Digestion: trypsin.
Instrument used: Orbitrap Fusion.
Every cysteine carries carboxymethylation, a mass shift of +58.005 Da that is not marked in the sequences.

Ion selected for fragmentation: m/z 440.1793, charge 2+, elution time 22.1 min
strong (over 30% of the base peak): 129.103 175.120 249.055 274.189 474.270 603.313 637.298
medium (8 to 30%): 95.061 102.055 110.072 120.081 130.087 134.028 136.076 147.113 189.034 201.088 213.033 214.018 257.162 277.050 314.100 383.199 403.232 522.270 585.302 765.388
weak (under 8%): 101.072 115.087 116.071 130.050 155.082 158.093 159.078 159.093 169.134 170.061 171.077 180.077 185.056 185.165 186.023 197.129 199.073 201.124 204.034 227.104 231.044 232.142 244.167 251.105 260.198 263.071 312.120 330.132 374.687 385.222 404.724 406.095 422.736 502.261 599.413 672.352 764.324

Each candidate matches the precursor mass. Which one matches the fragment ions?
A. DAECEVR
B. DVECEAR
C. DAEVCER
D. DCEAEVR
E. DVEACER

D

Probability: 0.99
Peak identities:
249.055 a2
603.313 y5
474.270 y4
274.189 y2
175.120 y1
403.232 y3
585.302 y5-H2O
102.055 immonium E
277.050 b2
257.162 y2-NH3
201.088 int EA
158.093 y1-NH3
385.222 y3-H2O
330.132 int EAE
406.095 b3
312.120 int EAE-H2O
764.324 y6